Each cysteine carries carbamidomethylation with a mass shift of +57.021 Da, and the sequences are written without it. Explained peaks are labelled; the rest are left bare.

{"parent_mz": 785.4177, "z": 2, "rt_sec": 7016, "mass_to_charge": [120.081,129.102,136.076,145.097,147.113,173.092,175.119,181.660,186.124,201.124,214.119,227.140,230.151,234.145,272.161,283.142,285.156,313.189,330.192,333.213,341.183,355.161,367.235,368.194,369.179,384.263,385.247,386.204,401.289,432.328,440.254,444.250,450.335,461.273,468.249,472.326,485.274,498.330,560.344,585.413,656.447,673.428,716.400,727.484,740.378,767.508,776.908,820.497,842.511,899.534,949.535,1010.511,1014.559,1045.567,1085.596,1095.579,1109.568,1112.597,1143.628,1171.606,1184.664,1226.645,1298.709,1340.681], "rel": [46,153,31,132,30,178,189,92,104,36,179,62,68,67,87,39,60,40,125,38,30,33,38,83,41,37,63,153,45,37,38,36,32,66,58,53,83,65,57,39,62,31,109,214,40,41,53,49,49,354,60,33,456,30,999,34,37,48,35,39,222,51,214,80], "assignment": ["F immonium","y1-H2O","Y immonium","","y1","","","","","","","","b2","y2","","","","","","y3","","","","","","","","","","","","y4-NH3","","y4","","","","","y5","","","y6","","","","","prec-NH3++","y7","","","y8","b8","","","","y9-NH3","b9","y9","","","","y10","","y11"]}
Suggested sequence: TKNNYEFLVQVSK
Certainty: 90%
PTMs: none | Molecular formula: C71H112N18O22 | Precursor error: +0.6 ppm | Intensity explained: 17% | Backbone bonds with an ion: 11 of 12 | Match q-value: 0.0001 | Species: Mycobacterium tuberculosis | Order not shown by the fragments: T1-K2
Probably mixed in: TAVNVADGDAALALLR, charge 2, m/z 785.43; its peaks: b2 173.092, y1 175.119, b3 272.161, b4 386.204, y3 401.289, y4 472.326, b5 485.274, y5 585.413, y6 656.447, y7 727.484, y8 842.511, y9 899.534, y10 1014.559, y11 1085.596, y12 1184.664, y13 1298.709

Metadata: Taxon: Mycobacterium tuberculosis H37Rv. The protein sample was treated with trypsin for digestion. Tandem mass spectra were obtained on Orbitrap Eclipse.